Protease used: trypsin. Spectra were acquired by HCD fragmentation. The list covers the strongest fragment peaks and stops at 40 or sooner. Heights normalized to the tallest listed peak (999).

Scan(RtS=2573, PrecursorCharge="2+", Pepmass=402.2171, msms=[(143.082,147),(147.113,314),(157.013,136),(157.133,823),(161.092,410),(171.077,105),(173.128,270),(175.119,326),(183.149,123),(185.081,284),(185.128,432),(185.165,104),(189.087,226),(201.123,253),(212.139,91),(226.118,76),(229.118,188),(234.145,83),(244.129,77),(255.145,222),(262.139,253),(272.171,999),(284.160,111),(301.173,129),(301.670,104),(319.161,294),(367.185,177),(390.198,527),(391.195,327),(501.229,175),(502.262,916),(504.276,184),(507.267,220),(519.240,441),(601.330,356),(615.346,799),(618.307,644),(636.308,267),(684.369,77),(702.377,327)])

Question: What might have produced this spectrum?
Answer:
1. TSLTEPR, 0.98

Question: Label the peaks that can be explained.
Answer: y2 at 272.171, y4 at 502.262, y5 at 615.346, a2 at 161.092, y6 at 702.377, y1 at 175.119, b2 at 189.087, y2-NH3 at 255.145, b3-H2O at 284.160, b2-H2O at 171.077, y6-H2O at 684.369